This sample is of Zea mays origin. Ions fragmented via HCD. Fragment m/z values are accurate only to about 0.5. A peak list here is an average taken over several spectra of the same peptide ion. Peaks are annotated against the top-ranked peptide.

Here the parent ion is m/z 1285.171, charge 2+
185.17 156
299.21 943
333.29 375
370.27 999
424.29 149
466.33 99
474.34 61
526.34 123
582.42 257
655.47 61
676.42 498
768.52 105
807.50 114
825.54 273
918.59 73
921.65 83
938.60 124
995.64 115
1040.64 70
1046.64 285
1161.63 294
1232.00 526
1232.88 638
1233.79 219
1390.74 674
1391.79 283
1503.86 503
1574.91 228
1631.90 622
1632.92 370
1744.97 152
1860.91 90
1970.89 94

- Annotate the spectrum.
    370.27 b4
  299.21 b3
  1390.74 y12
  1631.90 y15
  1503.86 y13
  676.42 y6
  333.29 y3
  1632.92 y15 iso1
  1161.63 y10
  1046.64 y9
  825.54 b8
  582.42 b6
  1574.91 y14
  1744.97 y16
  938.60 b9
  995.64 b10
  807.50 b8-18
  921.65 b9-17 or y17-18^2

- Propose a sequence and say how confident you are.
  NAIAVLQDLGALTQDEQLTELGEK, probability 0.99

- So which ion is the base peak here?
  The annotation at m/z 370.27 is b4, which stands for the first 4 residues (NAIA), charge 1+.